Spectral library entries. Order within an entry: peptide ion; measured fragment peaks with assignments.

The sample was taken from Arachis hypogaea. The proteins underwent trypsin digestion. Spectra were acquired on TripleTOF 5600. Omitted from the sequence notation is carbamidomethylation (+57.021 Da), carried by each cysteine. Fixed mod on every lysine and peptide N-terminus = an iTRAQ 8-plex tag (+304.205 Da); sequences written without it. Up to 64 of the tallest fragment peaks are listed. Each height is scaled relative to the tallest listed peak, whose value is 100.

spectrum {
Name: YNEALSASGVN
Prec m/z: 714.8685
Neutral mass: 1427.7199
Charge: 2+
m/e;intensity;annotation
782.39;100;
604.32;82;
643.32;66;
136.07;50;imm(Y)
895.48;43;b5
735.39;41;
711.36;40;
964.49;40;b6-H2O
982.54;34;
451.31;34;
643.30;32;
133.06;31;y1
895.50;31;
219.19;30;
604.35;30;
434.25;30;
175.12;29;
735.37;28;
964.52;28;
201.18;28;
434.24;27;
468.28;27;b1
782.42;27;
602.36;27;
147.11;26;
141.10;25;
305.21;24;whole tag
895.45;23;
434.27;22;
882.42;21;
772.37;21;
882.45;21;
1427.77;19;
203.18;18;
782.39;18;b4
982.50;17;
982.51;17;b6
886.40;17;
1197.58;17;
1164.53;16;
1053.55;16;b7
582.30;16;
1198.63;15;
1035.54;15;b7-H2O
783.38;15;
1049.46;15;
259.10;15;
1179.63;15;
1140.62;15;
782.44;14;
1096.55;14;
376.24;14;
145.10;14;
582.32;14;b2
449.25;14;
232.14;14;
490.31;14;
221.20;14;
244.09;14;
1164.48;13;
191.11;13;
1197.61;13;b9
1096.51;13;
711.36;13;b3
}
Match confidence: confident